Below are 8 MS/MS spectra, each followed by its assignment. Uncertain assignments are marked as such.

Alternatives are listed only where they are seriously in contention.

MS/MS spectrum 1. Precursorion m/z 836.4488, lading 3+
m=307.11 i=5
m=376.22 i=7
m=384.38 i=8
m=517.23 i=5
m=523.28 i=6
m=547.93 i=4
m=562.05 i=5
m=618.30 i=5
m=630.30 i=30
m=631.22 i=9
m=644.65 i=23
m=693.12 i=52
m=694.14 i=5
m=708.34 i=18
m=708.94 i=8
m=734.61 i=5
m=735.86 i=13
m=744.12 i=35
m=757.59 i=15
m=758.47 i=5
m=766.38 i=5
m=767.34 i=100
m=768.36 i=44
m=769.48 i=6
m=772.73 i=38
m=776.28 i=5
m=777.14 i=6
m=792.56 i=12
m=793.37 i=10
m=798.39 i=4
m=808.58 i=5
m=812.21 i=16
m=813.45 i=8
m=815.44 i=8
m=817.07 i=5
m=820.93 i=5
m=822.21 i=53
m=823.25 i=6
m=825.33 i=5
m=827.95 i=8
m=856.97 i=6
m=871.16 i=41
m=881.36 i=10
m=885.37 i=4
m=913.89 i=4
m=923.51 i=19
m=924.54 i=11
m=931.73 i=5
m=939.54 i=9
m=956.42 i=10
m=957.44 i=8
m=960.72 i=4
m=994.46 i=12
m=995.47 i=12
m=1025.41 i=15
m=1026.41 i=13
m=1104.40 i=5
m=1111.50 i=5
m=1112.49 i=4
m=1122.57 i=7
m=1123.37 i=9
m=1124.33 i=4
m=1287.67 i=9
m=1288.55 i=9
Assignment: [TMT6plex]-ATDIPASAS[Phospho]PPPVAGVPFFK[TMT6plex], probable
Mods: a TMT 6/10/11-plex tag on the N-terminus, phosphorylation on S9 and a TMT 6/10/11-plex tag on K20 | Backbone bonds with an ion: 12 of 19 | Protein match: Zinc finger protein 687 (ZNF687, Q8N1G0) | Protein's organism: Homo sapiens
Peak labels: 767.34 y4+, 822.21 b16-H3PO4++, 693.12 y11++, 768.36 y4+ iso1, 871.16 b16++, 772.73 b15-H3PO4++, 744.12 b14-H3PO4++, 630.30 b4+, 644.65 y10++, 923.51 y6+, 708.34 b13-H3PO4++ or b12++, 812.21 y13++ or b15-H2O++, 1025.41 b9-H3PO4+, 757.59 b13++, 1026.41 b9-H3PO4+ iso1, 994.46 y7+, 924.54 y6+ iso1, 956.42 b8+, 1123.37 b9+, 1288.55 y10+ iso1, 1287.67 y10+, 939.54 y16++, 631.22 b4+ iso1, 384.38 y4++, 1122.57 b10-H3PO4+, 376.22 y1+, 523.28 y2+, 517.23 b3+, 776.28 y12++, 1124.33 b9+ iso1, 885.37 b7+, 798.39 b6+

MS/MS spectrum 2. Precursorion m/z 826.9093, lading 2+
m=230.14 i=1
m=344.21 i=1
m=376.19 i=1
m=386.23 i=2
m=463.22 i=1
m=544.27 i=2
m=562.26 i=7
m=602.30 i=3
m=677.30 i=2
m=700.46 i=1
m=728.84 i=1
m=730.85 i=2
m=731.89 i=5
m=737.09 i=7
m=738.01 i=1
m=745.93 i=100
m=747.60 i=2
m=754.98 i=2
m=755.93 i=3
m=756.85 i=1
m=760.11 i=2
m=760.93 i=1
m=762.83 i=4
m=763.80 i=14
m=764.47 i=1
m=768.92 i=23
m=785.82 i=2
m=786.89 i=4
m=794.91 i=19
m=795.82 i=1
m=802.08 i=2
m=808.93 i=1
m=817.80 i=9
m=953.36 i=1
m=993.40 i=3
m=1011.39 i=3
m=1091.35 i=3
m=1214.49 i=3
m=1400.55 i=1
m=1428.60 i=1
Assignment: unidentified

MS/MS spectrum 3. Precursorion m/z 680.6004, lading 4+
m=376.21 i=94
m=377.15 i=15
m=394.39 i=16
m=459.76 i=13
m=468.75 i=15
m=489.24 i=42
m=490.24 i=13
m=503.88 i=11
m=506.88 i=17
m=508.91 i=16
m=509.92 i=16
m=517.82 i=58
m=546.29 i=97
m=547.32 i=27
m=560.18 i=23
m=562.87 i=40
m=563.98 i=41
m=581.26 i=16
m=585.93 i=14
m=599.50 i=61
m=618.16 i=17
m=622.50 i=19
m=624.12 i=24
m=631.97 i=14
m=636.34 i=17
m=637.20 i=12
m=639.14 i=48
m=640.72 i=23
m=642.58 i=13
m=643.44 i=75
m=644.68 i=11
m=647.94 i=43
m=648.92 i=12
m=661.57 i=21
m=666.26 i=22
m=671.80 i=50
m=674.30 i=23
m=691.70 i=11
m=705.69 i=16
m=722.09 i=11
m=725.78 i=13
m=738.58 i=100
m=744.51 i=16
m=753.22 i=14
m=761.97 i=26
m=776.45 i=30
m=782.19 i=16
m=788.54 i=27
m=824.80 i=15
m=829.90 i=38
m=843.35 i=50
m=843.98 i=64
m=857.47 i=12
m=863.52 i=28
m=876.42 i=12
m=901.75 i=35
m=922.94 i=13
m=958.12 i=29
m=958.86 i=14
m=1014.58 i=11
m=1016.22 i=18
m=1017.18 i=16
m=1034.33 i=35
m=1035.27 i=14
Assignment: [TMT6plex]-AS[Phospho]TFC[Carbamidomethyl]GTPDYIAPEILQGLK[TMT6plex], uncertain or [TMT6plex]-ASTFC[Carbamidomethyl]GT[Phospho]PDYIAPEILQGLK[TMT6plex], outside chance or [TMT6plex]-AST[Phospho]FC[Carbamidomethyl]GTPDYIAPEILQGLK[TMT6plex], outside chance
These differ only in where the modification sits.
Protein match: Protein kinase C delta type (PRKCD, Q05655) | Protein's organism: Homo sapiens
Peak labels, assuming the first: 546.29 y3+, 376.21 y1+, 843.98 y13++, 599.50 y9++, 489.24 y2+, 563.98 y8++, 1034.33 b7+, 547.32 y3+ iso1, 761.97 b11++, 674.30 y4+, 377.15 y1+ iso1, 1035.27 b7+ iso1, 490.24 y2+ iso1, 876.42 b5+

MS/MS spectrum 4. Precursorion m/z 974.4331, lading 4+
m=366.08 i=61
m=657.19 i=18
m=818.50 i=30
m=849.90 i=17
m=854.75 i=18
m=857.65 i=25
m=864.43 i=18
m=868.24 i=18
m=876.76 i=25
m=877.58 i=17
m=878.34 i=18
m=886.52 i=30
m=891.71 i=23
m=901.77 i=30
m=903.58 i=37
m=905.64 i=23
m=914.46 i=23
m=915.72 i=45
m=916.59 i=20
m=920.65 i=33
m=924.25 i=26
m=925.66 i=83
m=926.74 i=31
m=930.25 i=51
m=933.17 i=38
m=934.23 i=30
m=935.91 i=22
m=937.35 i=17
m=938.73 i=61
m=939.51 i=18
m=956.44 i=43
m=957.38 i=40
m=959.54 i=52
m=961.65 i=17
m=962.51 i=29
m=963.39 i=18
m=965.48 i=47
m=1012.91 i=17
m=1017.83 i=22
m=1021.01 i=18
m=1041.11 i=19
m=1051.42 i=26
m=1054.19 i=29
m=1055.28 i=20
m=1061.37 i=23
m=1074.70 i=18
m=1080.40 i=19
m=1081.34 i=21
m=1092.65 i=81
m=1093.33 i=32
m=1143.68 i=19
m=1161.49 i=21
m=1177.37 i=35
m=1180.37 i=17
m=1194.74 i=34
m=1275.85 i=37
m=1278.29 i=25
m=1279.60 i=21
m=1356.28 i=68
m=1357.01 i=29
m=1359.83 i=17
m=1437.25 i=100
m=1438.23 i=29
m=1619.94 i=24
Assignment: unidentified

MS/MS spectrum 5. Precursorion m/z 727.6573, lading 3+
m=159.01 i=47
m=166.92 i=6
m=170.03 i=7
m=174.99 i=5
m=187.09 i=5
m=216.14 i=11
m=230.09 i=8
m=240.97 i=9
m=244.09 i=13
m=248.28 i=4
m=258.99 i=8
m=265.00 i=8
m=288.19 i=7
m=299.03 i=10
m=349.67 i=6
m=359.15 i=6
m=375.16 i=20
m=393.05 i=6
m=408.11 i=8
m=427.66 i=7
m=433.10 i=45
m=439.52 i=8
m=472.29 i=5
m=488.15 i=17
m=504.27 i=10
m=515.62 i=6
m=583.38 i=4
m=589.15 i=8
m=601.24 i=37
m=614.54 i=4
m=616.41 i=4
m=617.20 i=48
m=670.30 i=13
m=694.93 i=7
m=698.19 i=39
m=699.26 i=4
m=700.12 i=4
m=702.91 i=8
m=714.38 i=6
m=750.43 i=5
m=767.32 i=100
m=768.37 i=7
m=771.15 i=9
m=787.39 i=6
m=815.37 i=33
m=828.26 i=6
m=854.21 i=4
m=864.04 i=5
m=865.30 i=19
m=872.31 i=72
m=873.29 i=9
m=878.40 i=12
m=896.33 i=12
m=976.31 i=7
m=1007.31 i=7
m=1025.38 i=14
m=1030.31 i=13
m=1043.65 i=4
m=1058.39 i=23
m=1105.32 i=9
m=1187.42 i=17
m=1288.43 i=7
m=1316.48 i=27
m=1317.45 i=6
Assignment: [TMT6plex]-EEEPTGWEEPS[Phospho]PESIR, secure
Mods: a TMT 6/10/11-plex tag on the N-terminus and phosphorylation on S11 | Backbone bonds with an ion: 14 of 15 | Protein match: Trinucleotide repeat-containing gene 6A protein (TNRC6A, Q8NDV7) | Protein's organism: Homo sapiens
Peak labels: 767.32 y7-H3PO4+, 872.31 b6+, 617.20 b3+, 159.01 imm(W), 433.10 y7++, 698.19 b10-H2O++, 601.24 y5+, 815.37 b5+, 1316.48 b9+, 1058.39 b7+, 375.16 y3+, 865.30 y7+, 1187.42 b8+, 488.15 b2+, 1025.38 y9-H3PO4+, 670.30 y6-H3PO4+, 896.33 y8-H3PO4+, 504.27 y4+, 873.29 b6+ iso1, 1105.32 y9-H2O+, 589.15 a3+, 976.31 y8-H2O+, 288.19 y2+, 359.15 b1+, 1317.45 b9+ iso1, 714.38 b4+, 174.99 y1+

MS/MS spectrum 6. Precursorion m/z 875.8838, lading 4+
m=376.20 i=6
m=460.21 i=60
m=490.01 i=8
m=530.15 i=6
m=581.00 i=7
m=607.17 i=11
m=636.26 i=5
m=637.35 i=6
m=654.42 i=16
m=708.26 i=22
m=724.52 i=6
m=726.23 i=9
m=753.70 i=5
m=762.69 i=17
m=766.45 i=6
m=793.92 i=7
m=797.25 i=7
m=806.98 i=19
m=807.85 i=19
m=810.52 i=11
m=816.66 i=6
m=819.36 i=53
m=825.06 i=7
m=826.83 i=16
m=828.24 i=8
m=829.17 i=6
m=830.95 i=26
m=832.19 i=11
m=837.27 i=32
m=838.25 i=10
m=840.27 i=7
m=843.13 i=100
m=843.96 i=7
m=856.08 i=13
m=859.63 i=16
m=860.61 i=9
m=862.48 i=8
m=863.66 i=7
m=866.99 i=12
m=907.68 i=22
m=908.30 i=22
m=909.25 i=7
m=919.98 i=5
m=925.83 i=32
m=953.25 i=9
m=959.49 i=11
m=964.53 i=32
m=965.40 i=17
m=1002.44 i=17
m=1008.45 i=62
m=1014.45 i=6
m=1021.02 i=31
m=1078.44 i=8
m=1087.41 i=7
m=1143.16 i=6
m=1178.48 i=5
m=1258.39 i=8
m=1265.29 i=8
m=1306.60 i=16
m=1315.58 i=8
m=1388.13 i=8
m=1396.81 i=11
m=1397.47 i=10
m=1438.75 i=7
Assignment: [TMT6plex]-THAVSVS[Phospho]ETDDYAEIIDEEDTYTM[Oxidation]PSTR, uncertain or [TMT6plex]-THAVS[Phospho]VSETDDYAEIIDEEDTYTM[Oxidation]PSTR, outside chance or [TMT6plex]-THAVSVSET[Phospho]DDYAEIIDEEDTYTM[Oxidation]PSTR, outside chance or [TMT6plex]-THAVSVSETDDY[Phospho]AEIIDEEDTYTM[Oxidation]PSTR, outside chance
These differ only in where the modification sits.
Protein match: Focal adhesion kinase 1 (PTK2, Q05397) | Protein's organism: Homo sapiens
Peak labels, assuming the first: 460.21 y4+, 964.53 b15++, 1021.02 b16++, 907.68 b14++, 708.26 y6+, 807.85 b12++, 1306.60 b21-H2O++, 607.17 y5+, 1397.47 b22++, 726.23 b11++, 1388.13 b22-H2O++, 1078.44 b17++, 1265.29 b20++, 1315.58 b21++, 1438.75 b23-H2O++, 1087.41 y9+, 1143.16 b18++

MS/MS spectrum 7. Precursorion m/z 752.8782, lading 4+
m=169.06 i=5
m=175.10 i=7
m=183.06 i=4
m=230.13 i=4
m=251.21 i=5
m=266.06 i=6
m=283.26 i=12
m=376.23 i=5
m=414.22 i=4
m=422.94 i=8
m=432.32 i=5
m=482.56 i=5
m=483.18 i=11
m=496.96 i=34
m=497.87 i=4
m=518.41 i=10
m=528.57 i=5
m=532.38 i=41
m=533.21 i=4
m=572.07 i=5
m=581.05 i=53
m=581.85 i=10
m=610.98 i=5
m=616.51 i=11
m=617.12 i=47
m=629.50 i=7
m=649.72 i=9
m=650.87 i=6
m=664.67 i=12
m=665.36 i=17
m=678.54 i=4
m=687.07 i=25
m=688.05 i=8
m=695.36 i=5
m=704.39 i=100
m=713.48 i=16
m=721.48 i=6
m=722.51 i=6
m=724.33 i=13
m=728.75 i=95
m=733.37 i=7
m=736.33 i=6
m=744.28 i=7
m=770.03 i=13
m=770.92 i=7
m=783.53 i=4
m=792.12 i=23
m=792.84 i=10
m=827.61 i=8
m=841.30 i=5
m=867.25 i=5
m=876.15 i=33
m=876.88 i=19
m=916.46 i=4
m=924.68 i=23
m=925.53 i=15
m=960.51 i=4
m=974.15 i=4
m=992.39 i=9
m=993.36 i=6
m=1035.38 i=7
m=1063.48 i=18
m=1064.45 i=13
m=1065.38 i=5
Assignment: [TMT6plex]-RDFTNEAPPAPLPDASASPLS[Phospho]PHRR, uncertain or [TMT6plex]-RDFTNEAPPAPLPDASAS[Phospho]PLSPHRR, outside chance or [TMT6plex]-RDFTNEAPPAPLPDAS[Phospho]ASPLSPHRR, outside chance
These differ only in where the modification sits.
Protein match: Myosin phosphatase Rho-interacting protein (MPRIP, Q6WCQ1) | Protein's organism: Homo sapiens
Peak labels, assuming the first: 728.75 precursor-H3PO4++++, 581.05 b8++ or y11-H3PO4++, 617.12 y17+++, 532.38 b7++, 496.96 b6++, 687.07 y13-H3PO4++ or y12++, 924.68 y18-H3PO4++ or y17++, 876.88 y16++, 1063.48 b7+, 713.48 b11++, 770.03 b12++, 1064.45 b7+ iso1, 283.26 y4++, 483.18 b2-H2O+, 792.84 y14++, 992.39 b6+, 649.72 y18+++, 175.10 y1+, 993.36 b6+ iso1, 432.32 b5++, 251.21 b2++

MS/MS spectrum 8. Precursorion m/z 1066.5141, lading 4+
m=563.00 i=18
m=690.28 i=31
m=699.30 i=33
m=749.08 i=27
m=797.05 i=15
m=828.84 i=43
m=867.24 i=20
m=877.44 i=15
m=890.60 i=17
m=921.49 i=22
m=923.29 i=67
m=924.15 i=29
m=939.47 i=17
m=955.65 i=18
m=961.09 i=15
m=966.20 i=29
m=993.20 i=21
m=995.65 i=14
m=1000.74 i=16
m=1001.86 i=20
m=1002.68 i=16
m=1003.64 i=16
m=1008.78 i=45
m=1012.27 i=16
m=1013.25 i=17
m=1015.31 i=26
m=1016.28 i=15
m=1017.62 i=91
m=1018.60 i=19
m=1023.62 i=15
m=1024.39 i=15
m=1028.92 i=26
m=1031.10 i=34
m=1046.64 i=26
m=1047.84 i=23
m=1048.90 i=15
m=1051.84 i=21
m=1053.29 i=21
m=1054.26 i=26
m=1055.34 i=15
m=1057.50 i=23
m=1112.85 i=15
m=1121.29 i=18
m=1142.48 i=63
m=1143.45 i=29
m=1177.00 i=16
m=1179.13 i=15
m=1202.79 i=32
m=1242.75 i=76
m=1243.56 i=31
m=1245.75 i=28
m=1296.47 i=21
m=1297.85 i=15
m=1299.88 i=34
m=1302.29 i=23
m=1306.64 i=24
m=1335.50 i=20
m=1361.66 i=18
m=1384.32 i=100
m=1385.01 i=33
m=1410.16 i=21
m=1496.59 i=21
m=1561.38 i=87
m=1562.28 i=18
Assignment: none found

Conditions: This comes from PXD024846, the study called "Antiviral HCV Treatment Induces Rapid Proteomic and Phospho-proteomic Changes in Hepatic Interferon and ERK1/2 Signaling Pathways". Sample source (organism): Homo sapiens. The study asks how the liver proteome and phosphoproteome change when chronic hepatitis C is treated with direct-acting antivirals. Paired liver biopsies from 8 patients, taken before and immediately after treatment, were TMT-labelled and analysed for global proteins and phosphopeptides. Lysates reduced, alkylated, methanol/chloroform precipitated, LysC/trypsin digested, TMT10plex labelled, pooled; Fe-NTA phosphopeptide enrichment; nanoLC C18 Orbitrap, SPS-MS3 (HCD) and a second HCD-MS2 ion-trap analysis. Measurements were performed with Orbitrap Fusion as the instrument. Fragment masses are of low resolution, good to about 0.5 m/z.